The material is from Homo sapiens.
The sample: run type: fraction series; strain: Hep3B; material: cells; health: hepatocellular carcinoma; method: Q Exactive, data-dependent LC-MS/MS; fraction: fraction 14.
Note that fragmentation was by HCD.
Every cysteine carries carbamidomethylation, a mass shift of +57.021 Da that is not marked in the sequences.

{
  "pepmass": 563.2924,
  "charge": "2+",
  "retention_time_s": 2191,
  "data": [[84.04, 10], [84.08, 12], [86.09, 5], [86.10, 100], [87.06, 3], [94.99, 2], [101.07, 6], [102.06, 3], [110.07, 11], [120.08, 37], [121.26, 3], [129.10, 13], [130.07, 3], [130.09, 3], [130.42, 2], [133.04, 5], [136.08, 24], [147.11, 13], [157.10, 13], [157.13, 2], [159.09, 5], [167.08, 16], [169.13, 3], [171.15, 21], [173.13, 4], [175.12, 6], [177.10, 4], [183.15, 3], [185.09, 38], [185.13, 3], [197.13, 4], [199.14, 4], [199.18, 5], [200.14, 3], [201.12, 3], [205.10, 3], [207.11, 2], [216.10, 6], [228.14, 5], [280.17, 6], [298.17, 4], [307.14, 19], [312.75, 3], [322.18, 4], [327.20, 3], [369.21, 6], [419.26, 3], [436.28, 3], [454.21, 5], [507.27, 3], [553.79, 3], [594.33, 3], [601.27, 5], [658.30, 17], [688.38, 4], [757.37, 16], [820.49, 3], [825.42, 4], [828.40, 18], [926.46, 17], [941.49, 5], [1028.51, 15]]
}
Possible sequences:
1) PSIAVGFFCK (0.99)
Mods: only the fixed ones | Chemical formula: C53H80N12O13S | Theoretical neutral mass: 1124.5689 Da | Matched intensity: 68% | Cleavages seen: 9 of 9 | Protein: Cysteine protease ATG4B (ATG4B, Q9Y4P1) | Residues: 315-324 | Protein's organism: Homo sapiens | Precursor neutral mass: 1124.570 Da | Order taken from the database: none
Fragment assignments: 84.08 -> imm(K-17), 86.10 -> imm(L/I), 120.08 -> imm(F), 129.10 -> y1-18, 130.09 -> y1-17, 133.04 -> imm(C(cam)), 147.11 -> y1, 157.10 -> a2, 157.13 -> int(IA-28), 167.08 -> b2-18, 173.13 -> int(SI-28), 177.10 -> int(GF-28), 185.09 -> b2, 185.13 -> int(IA), 201.12 -> int(SI), 205.10 -> int(GF), 228.14 -> int(AVG), 280.17 -> b3-18, 298.17 -> b3, 307.14 -> y2, 369.21 -> b4, 454.21 -> y3, 601.27 -> y4, 658.30 -> y5, 757.37 -> y6, 828.40 -> y7, 941.49 -> y8, 1028.51 -> y9